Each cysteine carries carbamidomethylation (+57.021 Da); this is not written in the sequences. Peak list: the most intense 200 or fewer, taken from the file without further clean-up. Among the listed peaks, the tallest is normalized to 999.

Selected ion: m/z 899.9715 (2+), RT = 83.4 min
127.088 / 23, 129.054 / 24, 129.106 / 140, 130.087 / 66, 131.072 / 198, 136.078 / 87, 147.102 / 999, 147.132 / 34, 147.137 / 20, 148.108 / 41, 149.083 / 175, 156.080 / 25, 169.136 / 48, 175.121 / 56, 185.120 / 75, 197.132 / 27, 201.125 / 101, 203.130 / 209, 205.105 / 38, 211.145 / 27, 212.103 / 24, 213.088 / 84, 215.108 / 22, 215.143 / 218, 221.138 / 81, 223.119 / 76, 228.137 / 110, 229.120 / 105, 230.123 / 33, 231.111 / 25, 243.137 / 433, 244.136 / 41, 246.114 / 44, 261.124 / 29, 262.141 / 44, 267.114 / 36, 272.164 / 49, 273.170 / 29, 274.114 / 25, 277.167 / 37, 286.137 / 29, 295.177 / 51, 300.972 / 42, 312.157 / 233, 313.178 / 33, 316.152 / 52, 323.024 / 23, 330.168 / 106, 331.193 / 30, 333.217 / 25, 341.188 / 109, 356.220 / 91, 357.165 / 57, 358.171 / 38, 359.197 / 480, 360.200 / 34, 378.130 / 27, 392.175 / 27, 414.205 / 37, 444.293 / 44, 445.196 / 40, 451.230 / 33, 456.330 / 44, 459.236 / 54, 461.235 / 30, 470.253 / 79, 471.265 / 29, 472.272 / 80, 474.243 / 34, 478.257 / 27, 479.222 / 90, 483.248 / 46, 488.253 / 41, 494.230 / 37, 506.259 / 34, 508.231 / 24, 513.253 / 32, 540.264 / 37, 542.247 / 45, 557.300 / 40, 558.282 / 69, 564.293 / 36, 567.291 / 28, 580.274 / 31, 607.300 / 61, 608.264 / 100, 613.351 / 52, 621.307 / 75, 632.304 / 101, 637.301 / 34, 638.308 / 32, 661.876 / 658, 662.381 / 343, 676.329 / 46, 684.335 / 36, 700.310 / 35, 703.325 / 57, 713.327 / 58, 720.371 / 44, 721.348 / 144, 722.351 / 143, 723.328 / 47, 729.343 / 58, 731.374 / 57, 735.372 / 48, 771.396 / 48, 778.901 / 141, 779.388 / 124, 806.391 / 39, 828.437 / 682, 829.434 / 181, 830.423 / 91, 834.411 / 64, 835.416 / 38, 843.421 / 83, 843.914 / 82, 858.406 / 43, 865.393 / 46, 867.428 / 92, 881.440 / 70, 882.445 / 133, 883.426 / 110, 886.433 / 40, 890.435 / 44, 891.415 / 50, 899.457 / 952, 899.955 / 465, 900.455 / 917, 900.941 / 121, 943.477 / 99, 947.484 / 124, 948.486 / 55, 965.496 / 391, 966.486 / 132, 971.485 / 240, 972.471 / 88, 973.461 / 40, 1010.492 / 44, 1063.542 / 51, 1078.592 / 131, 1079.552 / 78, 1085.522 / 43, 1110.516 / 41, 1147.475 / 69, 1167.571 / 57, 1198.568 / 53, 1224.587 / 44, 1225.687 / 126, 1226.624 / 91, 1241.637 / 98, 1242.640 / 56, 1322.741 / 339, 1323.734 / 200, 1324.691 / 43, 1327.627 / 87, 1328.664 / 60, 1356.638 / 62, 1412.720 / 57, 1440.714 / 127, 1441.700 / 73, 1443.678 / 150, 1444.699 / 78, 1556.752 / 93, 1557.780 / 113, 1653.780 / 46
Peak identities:
mz,ion
130.09,y1-NH3+
136.08,imm Y
215.14,a2+
243.14,b2+
262.14,y2+
312.16,internal ELS-H2O
316.15,internal LSD
330.17,internal ELS
341.19,y3-H2O+
356.22,b3+
359.20,y3+
360.20,y3+ isotope
445.20,internal ELSD
472.27,y4+
474.24,y8-H2O++
483.25,y8++
540.26,b5-H2O+
558.28,b5+
632.30,y5+
703.33,b6-H2O+
721.35,b6+
731.37,y6+
778.90,y13++
828.44,y7+
829.43,y7+ isotope
834.41,b7+
835.42,b7+ isotope
843.42,y14++
899.96,p++
900.46,p++ isotope
947.48,y8-H2O+
948.49,y8-H2O+ isotope
965.50,y8+
971.49,b8+
1078.59,y9+
1224.59,y10-NH3+
1241.64,y10+
1242.64,y10+ isotope
1327.63,b11+
1356.64,y11+
1412.72,a12+
1440.71,b12+
1443.68,y12+
1556.75,y13+
Sequence: IELSDYIHPVCLPDK - almost certain
Mods: only the fixed ones; Chemical formula: C81H127N19O25S; Precursor mass error: +17.4 ppm; Explained intensity: 40%; Backbone bonds with an ion: 13 of 14; Observed mass: 1797.928 Da; Specificity: one end was not made by the enzyme; Order not shown by the fragments: D14-K15

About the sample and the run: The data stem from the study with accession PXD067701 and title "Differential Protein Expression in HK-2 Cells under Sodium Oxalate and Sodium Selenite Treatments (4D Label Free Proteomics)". Sample organism: Homo sapiens. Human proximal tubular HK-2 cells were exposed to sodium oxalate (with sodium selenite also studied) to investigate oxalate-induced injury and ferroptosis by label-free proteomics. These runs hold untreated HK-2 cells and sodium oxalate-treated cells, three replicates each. Conditions of this sample: strain: HK-2; material: cells. enzyme=trypsin. Acquired on Q Exactive with HCD.